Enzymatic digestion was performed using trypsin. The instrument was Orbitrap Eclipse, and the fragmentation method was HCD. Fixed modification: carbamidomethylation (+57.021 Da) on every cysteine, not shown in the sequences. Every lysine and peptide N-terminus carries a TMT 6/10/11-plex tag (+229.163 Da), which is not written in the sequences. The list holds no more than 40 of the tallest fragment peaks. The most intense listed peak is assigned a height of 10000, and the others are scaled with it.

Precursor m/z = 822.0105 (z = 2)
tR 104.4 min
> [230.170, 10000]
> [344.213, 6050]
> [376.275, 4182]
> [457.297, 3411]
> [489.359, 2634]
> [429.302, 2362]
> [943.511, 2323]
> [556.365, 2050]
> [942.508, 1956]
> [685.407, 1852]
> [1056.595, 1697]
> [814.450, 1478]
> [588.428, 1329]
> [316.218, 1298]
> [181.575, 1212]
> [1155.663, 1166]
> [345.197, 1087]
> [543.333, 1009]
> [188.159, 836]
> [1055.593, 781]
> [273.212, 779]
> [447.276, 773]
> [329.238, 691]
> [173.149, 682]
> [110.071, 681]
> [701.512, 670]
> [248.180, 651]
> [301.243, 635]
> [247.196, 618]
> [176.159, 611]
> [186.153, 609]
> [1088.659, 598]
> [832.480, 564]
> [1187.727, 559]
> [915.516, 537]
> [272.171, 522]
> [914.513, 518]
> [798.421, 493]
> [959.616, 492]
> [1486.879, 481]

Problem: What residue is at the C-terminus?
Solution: Lysine, symbol K.

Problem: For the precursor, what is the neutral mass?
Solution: 1642.006 Da, calculated as (m/z − 1.00728) × 2.

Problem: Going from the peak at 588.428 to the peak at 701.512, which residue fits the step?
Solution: Difference 113.084, in line with leucine or isoleucine (L/I) (residue mass 113.084).

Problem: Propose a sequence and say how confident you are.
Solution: NIVEEQLVLK
Assignment confidence: 99%
Other candidates: -

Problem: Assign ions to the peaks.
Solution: 230.170 (intact tag) | 316.218 (a1) | 344.213 (b1) | 376.275 (y1) | 429.302 (a2) | 457.297 (b2) | 489.359 (y2) | 556.365 (b3) | 588.428 (y3) | 685.407 (b4) | 701.512 (y4) | 814.450 (b5) | 914.513 (a6) | 915.516 (a6 iso1) | 942.508 (b6) | 943.511 (b6 iso1) | 1055.593 (b7)